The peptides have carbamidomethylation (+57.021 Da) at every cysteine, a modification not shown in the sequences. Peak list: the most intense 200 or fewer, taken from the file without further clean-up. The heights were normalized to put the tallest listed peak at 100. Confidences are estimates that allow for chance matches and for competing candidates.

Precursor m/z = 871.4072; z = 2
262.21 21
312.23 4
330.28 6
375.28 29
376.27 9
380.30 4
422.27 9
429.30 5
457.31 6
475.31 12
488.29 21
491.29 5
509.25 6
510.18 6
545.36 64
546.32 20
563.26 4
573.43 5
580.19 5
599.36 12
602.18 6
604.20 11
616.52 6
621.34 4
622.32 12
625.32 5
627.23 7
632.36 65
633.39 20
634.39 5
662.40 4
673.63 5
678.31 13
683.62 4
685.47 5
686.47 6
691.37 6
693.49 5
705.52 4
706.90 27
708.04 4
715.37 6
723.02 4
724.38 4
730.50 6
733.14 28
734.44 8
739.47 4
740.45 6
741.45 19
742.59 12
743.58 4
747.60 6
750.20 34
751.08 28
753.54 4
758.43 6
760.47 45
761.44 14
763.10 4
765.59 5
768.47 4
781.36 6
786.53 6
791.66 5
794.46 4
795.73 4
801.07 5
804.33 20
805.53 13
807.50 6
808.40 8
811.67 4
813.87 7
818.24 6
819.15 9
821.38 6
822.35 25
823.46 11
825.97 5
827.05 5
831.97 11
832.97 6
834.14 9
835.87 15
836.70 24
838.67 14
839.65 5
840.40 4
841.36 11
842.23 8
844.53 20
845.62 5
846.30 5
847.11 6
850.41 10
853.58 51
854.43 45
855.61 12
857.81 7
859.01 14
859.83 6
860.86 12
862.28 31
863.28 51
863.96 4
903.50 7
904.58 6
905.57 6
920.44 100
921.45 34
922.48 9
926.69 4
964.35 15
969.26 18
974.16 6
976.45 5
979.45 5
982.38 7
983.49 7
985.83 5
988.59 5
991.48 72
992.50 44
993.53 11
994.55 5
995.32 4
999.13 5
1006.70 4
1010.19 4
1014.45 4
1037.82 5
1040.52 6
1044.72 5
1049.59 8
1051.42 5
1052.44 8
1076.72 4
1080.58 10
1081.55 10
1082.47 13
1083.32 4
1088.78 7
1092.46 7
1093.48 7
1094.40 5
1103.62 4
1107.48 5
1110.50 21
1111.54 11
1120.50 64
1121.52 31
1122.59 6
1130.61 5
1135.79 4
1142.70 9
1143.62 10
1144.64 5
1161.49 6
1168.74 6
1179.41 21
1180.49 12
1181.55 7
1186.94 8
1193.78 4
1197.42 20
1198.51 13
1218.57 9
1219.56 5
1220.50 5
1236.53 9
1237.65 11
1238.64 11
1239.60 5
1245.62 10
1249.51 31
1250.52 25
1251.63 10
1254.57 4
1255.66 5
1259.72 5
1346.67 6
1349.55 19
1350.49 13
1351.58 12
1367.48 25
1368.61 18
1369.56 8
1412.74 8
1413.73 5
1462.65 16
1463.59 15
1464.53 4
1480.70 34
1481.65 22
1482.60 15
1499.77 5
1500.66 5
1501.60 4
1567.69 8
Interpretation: ELSYEEACQSGLISR (confidence 99%)
Molecular formula: C72H116N20O28S | Mass error: +0.6 ppm | Intensity explained: 50% | Backbone bonds with an ion: 13 of 14 | Measured neutral mass: 1740.800 Da | Stretches of unproven order: E1-L2
Assigned peaks:
ion	m/z
y2	262.21
b3-H2O	312.23
y3	375.28
y3 M+1	376.27
y4	488.29
y5	545.36
y5 M+1	546.32
b5-H2O	604.20
b5	622.32
y6	632.36
y6 M+1	633.39
y12(2+)	706.90
y13(2+)	750.20
y7	760.47
y7 M+1	761.44
b7-H2O	804.33
b7	822.35
b7 M+1	823.46
precursor-H2O(2+)	862.28
precursor-NH3(2+)	863.28
y8	920.44
y8 M+1	921.45
b8-H2O	964.35
b8	982.38
y9	991.48
y9 M+1	992.50
a9	1082.47
b9-H2O	1092.46
b9	1110.50
b9 M+1	1111.54
y10	1120.50
y10 M+1	1121.52
b10-H2O	1179.41
b10-H2O M+1	1180.49
b10	1197.42
b10 M+1	1198.51
b11-H2O	1236.53
y11	1249.51
y11 M+1	1250.52
b11	1254.57
b12-H2O	1349.55
b12	1367.48
b12 M+1	1368.61
b13-H2O	1462.65
b13	1480.70
b14	1567.69

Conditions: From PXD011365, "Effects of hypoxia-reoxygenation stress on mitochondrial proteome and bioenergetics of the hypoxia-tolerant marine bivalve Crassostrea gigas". Sample source (organism): Magallana gigas. Digested with trypsin. Fragment tolerance: 0.5 m/z.